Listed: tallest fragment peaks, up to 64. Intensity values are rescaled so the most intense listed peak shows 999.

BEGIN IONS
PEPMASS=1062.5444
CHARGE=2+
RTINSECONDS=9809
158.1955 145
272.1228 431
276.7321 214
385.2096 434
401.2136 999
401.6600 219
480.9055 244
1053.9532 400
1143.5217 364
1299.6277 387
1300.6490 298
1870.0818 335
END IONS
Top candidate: VDGVLLDLGVSSPQLDDPER
Estimated confidence: weak
Precursor neutral mass: 2123.074 Da
Marked peaks: 272.1228: b3, 385.2096: internal DGVL, 401.2136: y3, 1143.5217: y10, 1299.6277: y12

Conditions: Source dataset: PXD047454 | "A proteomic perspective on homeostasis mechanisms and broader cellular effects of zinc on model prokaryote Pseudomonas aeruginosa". The sample was prepared from Pseudomonas aeruginosa PAO1. The sample: material: cells; medium: M9 minimal medium; time: 16 h (mid-log phase). Peptides were generated by digestion with trypsin. The peptides were measured on Q Exactive.